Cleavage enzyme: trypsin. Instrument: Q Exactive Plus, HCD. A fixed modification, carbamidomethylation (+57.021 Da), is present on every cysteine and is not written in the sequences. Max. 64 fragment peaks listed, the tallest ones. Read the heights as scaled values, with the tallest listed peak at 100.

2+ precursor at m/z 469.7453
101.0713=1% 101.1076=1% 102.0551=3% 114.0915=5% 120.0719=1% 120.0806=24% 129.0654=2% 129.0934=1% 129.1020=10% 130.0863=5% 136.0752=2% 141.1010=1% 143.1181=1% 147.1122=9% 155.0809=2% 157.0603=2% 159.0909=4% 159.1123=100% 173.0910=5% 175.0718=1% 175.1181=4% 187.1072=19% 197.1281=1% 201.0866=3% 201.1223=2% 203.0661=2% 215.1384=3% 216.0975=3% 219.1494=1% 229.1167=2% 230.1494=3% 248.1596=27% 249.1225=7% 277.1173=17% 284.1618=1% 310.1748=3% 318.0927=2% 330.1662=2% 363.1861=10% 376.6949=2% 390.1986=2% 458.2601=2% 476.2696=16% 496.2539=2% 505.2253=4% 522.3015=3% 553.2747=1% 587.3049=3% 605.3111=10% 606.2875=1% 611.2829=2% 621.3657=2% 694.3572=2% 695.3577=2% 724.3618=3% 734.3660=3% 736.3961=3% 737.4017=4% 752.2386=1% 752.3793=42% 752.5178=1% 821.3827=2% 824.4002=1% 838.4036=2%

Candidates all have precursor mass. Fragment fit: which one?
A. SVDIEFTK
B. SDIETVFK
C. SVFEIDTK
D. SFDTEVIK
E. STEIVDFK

C; SVFEIDTK. Matched b and y ion counts: 5 for A, 2 for B, 8 for C, 1 for D and 2 for E.

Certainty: 99%
Assignments: 159.1123 -> a2 | 752.3793 -> y6 | 248.1596 -> y2 | 120.0806 -> F immonium | 187.1072 -> b2 | 277.1173 -> FE internal | 476.2696 -> y4 | 605.3111 -> y5 | 129.1020 -> y1-18 | 363.1861 -> y3 | 147.1122 -> y1 | 249.1225 -> FE-28 internal | 130.0863 -> y1-17 | 505.2253 -> FEID internal | 587.3049 -> y5-18 | 230.1494 -> y2-18 | 102.0551 -> E immonium | 734.3660 -> y6-18 | 376.6949 -> y6^2+ | 330.1662 -> IDT internal | 458.2601 -> y4-18 | 229.1167 -> ID internal | 390.1986 -> FEI internal | 201.1223 -> ID-28 internal | 101.1076 -> K immonium